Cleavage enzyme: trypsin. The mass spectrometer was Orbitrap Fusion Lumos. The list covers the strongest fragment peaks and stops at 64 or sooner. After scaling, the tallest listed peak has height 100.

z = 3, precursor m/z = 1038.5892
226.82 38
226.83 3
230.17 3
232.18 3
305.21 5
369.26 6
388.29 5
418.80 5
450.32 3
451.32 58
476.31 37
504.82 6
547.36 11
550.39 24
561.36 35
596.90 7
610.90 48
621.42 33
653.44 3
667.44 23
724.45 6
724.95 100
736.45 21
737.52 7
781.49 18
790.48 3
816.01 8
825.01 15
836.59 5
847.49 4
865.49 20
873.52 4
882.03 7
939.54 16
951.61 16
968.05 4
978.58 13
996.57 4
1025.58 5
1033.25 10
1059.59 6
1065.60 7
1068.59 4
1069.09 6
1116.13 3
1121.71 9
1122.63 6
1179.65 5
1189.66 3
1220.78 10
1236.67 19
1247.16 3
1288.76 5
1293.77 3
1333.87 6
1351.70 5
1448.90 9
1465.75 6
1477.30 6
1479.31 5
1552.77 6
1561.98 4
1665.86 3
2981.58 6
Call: [TMTpro]-K[TMTpro]VDGLVLDLSNN[Deamidated]GGGSLEDAVK[TMTpro] (confidence 99%)
Modifications: a TMTpro tag on the N-terminus, a TMTpro tag on K1, deamidation on N12 and a TMTpro tag on K22
Mass error: +0.7 ppm
Backbone bonds with an ion: 21 of 21
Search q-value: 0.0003
Taxon: Bdellovibrio bacteriovorus
Residues the ladder does not order: none
Explained peaks: 724.95 [b8²⁺] | 451.32 [y1] | 610.90 [b6²⁺] | 476.31 [b3²⁺] | 561.36 [b5²⁺] | 621.42 [y3] | 550.39 [y2] | 667.44 [b7²⁺] | 736.45 [y4] | 865.49 [y5] | 1236.67 [y10] | 781.49 [b9²⁺] | 939.54 [b12²⁺] | 951.61 [b3] | 825.01 [b10²⁺] | 978.58 [y6] | 1220.78 [b6] | 1121.71 [b5] | 1448.90 [b8] | 816.01 [b10-H2O²⁺] | 737.52 [b1] | 882.03 [b11²⁺] | 1065.60 [y7] | 369.26 [b1²⁺] | 504.82 [b4²⁺] | 1552.77 [y13] | 1465.75 [y12] | 1333.87 [b7] | 1069.09 [b16²⁺ M+1] | 1122.63 [y8] | 1059.59 [b16-H2O²⁺] | 418.80 [b2²⁺] | 1179.65 [y9] | 305.21 [whole tag] | 1351.70 [y11] | 836.59 [b2] | 873.52 [b11-NH3²⁺] | 1561.98 [b9] | 1068.59 [b16²⁺] | 847.49 [y5-H2O] | 968.05 [b13²⁺] | 996.57 [b14²⁺] | 1665.86 [y14] | 1189.66 [b18²⁺] | 1247.16 [b19²⁺] | 1116.13 [b17-H2O²⁺]